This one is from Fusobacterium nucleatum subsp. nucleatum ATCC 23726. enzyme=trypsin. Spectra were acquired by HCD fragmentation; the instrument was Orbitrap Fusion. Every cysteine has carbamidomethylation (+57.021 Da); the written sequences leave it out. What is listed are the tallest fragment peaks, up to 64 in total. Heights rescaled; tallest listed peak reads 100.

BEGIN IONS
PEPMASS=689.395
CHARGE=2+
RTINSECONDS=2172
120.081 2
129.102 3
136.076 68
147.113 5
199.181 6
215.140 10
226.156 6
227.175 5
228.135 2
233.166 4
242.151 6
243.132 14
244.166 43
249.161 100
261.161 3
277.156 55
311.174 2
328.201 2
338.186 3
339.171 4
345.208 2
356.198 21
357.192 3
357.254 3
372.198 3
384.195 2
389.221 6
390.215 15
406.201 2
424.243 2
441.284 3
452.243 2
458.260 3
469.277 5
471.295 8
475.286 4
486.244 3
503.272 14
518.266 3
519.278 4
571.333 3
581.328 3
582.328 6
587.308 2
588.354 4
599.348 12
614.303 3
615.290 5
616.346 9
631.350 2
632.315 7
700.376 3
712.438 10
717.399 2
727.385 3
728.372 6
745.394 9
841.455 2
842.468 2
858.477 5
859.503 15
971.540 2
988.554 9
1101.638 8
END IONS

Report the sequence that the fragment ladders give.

The precursor at m/z 689.395, charge 2+, has a neutral mass of 1376.775 Da.

y-ion ladder, read starting at the C-terminus, from H2O plus a proton (19.018):
y1 147.113: +128.095 = K
y2 244.166: +97.053 = P
y3 357.254: +113.088 = L/I
y4 471.295: +114.041 = N
y5 599.348: +128.053 = Q
y6 712.438: +113.090 = L/I
y7 859.503: +147.065 = F
y8 988.554: +129.051 = E
y9 1101.638: +113.084 = L/I
Final y -> MH+: 276.14 = possibly L/I + Y (order not shown)

b series (read from the N-terminus; start 1.007, a proton):
b2 277.156: +276.149 = possibly L/I + Y (order not shown)
b4 519.278: +242.122 = possibly E + L/I, or K + N (order not shown)

So far the sequence reads {276.149}LEFLQNLPK, with masses in place of the unread parts. Any L could be I.

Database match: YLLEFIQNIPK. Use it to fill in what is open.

YL accounts for the 276.149 gap (calc. 276.147).
Its calculated mass is 1376.770 Da, and the precursor gives 1376.775.

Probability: 99%
Identified fragments: 120.08 (imm(F)), 129.10 (y1-H2O), 136.08 (imm(Y)), 147.11 (y1), 199.18 (internal LL-CO), 226.16 (y2-H2O), 227.18 (internal LL), 228.14 (internal NI), 233.17 (internal FI-CO), 242.15 (internal IQ), 244.17 (y2), 249.16 (a2), 261.16 (internal FI), 277.16 (b2), 357.25 (y3), 389.22 (internal FIQ), 469.28 (internal IQNI), 471.30 (y4), 518.27 (internal EFIQ), 519.28 (b4), 582.33 (y5-NH3), 599.35 (y5), 712.44 (y6), 842.47 (y7-NH3), 859.50 (y7), 988.55 (y8), 1101.64 (y9)